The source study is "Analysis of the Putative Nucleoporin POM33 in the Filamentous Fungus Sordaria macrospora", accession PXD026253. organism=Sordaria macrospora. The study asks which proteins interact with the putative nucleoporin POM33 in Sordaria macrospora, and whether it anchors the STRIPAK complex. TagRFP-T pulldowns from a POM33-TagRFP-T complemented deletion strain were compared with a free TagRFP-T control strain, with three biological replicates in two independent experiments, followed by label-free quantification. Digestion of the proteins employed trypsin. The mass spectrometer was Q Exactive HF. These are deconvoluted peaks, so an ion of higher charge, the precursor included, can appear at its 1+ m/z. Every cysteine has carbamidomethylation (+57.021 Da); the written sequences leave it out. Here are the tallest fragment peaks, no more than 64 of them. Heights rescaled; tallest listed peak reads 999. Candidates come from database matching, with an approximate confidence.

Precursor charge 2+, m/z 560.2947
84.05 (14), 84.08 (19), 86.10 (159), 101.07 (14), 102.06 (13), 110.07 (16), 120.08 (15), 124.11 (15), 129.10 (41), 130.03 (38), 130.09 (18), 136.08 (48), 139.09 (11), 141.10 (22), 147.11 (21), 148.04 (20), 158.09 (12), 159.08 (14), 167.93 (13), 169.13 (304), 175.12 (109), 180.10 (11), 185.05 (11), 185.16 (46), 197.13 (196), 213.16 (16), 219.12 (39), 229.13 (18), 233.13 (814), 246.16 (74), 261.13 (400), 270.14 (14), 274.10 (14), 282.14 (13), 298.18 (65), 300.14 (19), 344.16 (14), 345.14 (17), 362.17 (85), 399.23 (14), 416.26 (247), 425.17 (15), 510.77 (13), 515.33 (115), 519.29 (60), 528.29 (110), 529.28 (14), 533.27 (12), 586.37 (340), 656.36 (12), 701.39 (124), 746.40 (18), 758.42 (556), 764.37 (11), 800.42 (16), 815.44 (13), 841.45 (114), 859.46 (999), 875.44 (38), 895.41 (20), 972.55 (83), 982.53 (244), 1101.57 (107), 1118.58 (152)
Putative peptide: M[+15.9949]LTGDAVGIAR
Confidence: 99%
Elemental formula: C46H82N14O16S
Mass error: -0.5 ppm
Share of listed intensity explained: 75%
Cleavages seen: 9 of 10
Species: Sordaria macrospora
Neutral mass: 1118.575 Da
Order not shown by the fragments: G8-I9
Assigned peaks: 175.12 [y1], 246.16 [y2], 416.26 [y4], 515.33 [y5], 586.37 [y6], 701.39 [y7], 758.42 [y8], 859.46 [y9], 972.55 [y10], 261.13 [b2], 362.17 [b3], 158.09 [y1-NH3], 229.13 [y2-NH3], 399.23 [y4-NH3], 841.45 [y9-H2O], 197.13 [b2-CH4SO], 298.18 [b3-CH4SO], 344.16 [b3-H2O], 233.13 [a2], 528.29 [p-CH4SO++], 159.08 [int(TG)], 274.10 [int(TGD)], 345.14 [int(TGDA)], 86.10 [imm L/I]